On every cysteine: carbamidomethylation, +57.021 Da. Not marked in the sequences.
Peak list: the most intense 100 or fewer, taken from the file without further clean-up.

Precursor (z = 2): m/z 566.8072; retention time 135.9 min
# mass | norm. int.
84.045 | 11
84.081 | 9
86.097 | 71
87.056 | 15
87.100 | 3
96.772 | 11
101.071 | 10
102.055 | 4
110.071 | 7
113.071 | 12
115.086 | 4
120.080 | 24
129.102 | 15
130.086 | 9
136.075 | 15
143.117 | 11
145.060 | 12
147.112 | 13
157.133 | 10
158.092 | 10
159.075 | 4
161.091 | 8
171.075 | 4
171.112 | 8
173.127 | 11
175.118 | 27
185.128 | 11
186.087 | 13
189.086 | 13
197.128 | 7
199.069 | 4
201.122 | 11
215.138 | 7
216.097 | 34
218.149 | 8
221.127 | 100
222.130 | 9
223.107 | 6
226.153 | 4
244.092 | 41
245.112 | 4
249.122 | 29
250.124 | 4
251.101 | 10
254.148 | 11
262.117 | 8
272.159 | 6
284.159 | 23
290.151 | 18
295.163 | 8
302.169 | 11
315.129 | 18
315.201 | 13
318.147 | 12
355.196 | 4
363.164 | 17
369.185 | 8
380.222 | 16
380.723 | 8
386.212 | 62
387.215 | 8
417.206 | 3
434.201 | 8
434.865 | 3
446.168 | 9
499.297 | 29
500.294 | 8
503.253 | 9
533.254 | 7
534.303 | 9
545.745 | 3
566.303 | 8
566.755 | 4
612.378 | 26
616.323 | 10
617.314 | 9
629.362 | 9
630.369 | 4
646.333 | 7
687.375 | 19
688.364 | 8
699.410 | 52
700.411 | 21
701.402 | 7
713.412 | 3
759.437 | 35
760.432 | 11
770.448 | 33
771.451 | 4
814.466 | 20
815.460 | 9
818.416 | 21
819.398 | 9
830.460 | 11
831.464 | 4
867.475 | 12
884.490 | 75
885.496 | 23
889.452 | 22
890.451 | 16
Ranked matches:
- TFNASLIPNR - firm
PTMs: none | Error: -3.4 ppm | Intensity explained: 49% | Backbone bonds with an ion: 7 of 9 | Observed mass: 1131.600 Da
Marked peaks:
Imm-L/I	86.097
Imm-N	87.056
Imm-L/I isotope	87.100
Imm-F	120.080
y1-NH3	158.092
int AS	159.075
int SL-CO	173.127
y1	175.118
int NA	186.087
int SL	201.122
a2	221.127
a2 isotope	222.130
b2	249.122
b2 isotope	250.124
int ASL-H2O	254.148
int FN	262.117
int ASL	272.159
b3	363.164
y3-NH3	369.185
y3	386.212
y3 isotope	387.215
b4	434.201
y4	499.297
y5	612.378
y6	699.410
y6 isotope	700.411
y7	770.448
y7 isotope	771.451
y8	884.490
y8 isotope	885.496

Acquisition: The peptides come from proteins digested with trypsin. Data were collected with HCD fragmentation on Q Exactive.